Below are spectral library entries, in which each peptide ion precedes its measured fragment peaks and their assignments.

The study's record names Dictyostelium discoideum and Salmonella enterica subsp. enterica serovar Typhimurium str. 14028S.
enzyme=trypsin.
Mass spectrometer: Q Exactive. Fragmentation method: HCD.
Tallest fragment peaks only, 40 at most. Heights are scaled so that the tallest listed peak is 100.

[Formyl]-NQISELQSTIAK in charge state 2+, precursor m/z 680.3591
101.071	9	Q immonium
110.071	4	?
120.081	17	?
129.102	20	y1-H2O+
130.086	8	y1-NH3+
136.075	8	?
143.044	15	b1+
143.117	4	?
147.112	14	y1+
159.091	3	?
160.071	40	?
173.128	9	?
200.138	8	y2-H2O+
201.122	8	y2-NH3+
218.149	14	y2+
226.081	11	?
240.133	3	?
242.149	4	internal QI
243.108	15	a2+
252.133	12	?
253.092	40	b2-H2O+
254.075	19	b2-NH3+
271.102	100	b2+
322.137	8	?
330.164	5	internal ISE
331.232	9	y3+
338.182	4	?
339.164	9	?
366.173	3	b3-H2O+
384.184	18	b3+
432.279	8	y4+
453.206	6	b4-H2O+
519.309	14	y5+
582.243	4	b5-H2O+
630.344	7	y6-NH3+
647.370	6	y6+
760.462	16	?
889.487	11	y8+
976.527	60	y9+
1089.596	12	?
Confidence: high

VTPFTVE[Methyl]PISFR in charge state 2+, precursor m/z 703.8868
110.071	14	?
116.070	10	?
120.080	63	F immonium
128.107	13	?
129.102	19	?
136.075	23	?
143.117	11	?
147.112	11	?
159.091	9	?
173.128	29	a2+
175.118	28	y1+
183.148	10	?
199.180	47	?
201.123	26	b2+
217.133	82	internal PF-CO
227.174	41	?
242.149	9	?
245.127	54	internal PF
258.144	9	?
259.091	9	?
261.155	11	?
328.164	25	internal TPF-H2O
346.176	35	internal TPF
427.230	12	b4-H2O+
588.299	10	internal PFTVE[Methyl]
594.822	28	y10-H2O++
603.829	17	y10++
619.353	86	y5+
626.353	12	?
645.327	10	?
744.419	9	?
745.432	10	?
762.411	75	y6+
773.380	12	?
861.476	52	y7+
923.481	14	?
962.527	100	y8+
1109.593	35	y9+
1179.620	21	?
1206.644	30	y10+
Confidence: high

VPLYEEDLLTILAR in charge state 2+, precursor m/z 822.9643
120.081	44	?
129.102	11	?
136.075	16	Y immonium
151.044	9	?
169.133	21	a2+
175.118	22	y1+
183.149	51	internal PL-CO
197.128	62	b2+
200.139	10	?
211.143	41	internal PL
231.862	10	?
298.174	15	?
310.212	14	b3+
374.207	36	internal PLY
440.311	11	?
473.271	13	b4+
573.371	15	y5+
686.445	16	y6+
700.946	10	?
773.419	53	y13++
799.533	19	y7+
804.174	10	?
914.557	35	y8+
948.460	10	?
973.524	11	?
981.662	11	?
1043.595	47	y9+
1044.580	11	?
1108.545	13	?
1172.632	61	y10+
1173.658	11	?
1335.717	100	y11+
1336.691	38	?
1448.768	43	y12+
Confidence: very high